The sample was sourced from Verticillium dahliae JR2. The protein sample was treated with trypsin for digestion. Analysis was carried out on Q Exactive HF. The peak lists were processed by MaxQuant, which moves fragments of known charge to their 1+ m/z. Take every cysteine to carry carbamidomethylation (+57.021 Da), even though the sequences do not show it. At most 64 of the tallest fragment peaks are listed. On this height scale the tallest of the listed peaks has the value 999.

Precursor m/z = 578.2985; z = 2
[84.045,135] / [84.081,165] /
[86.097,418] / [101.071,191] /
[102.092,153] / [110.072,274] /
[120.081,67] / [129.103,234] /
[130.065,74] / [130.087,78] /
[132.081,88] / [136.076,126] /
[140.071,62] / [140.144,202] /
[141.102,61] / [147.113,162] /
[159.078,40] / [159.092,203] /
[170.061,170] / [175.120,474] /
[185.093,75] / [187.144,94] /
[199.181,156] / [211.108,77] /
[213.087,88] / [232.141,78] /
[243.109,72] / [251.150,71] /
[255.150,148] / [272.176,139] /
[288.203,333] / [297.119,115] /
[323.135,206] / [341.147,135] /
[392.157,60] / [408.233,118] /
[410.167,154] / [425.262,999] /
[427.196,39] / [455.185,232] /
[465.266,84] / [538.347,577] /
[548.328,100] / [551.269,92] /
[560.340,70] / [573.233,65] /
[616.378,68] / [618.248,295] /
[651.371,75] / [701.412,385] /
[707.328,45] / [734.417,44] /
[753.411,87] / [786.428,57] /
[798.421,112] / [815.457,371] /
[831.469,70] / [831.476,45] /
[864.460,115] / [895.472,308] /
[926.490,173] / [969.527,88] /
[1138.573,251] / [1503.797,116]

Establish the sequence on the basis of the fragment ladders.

Precursor: m/z 578.2985; charge: 2+; neutral mass: 1154.582 Da.

y ions: C-terminus first, starting mass water plus a proton (19.018):
y1 175.120: +156.102 = R
y2 288.203: +113.083 = L/I
y3 425.262: +137.059 = H
y4 538.347: +113.085 = L/I
y5 701.412: +163.065 = Y
y6 815.457: +114.045 = N
Step from the last y ion to MH+: 340.13 = a gap that this step does not resolve

Reading the b ions from the N-terminus, with a proton (1.007) as the start:
b2 213.087: +212.080 = a gap that could be D + P
b3 341.147: +128.060 = Q
b4 455.185: +114.038 = N
b5 618.248: +163.063 = Y

These steps get as far as [212.080]QNYLHLR, leaving the gaps open. Read L as L or I.

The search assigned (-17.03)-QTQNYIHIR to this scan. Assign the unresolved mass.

212.080: (-17.03)-QT, 212.080 by calculation
Peptide mass: 1154.583 Da (calculated).

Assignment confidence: near certain
Peak labels: a1+ at 84.045, Imm-L/I at 86.097, Imm-Q at 101.071, Imm-H at 110.072, Imm-Y at 136.076, y1+ at 175.120, a2+ at 185.093, b2+ at 213.087, QN internal at 243.109, IH internal at 251.150, y2+ at 288.203, b3-H2O+ at 323.135, b3+ at 341.147, y6++ at 408.233, y3+ at 425.262, a4+ at 427.196, b4+ at 455.185, y4+ at 538.347, b5+ at 618.248, y5+ at 701.412, y6-NH3+ at 798.421, y6+ at 815.457, y7-NH3+ at 926.490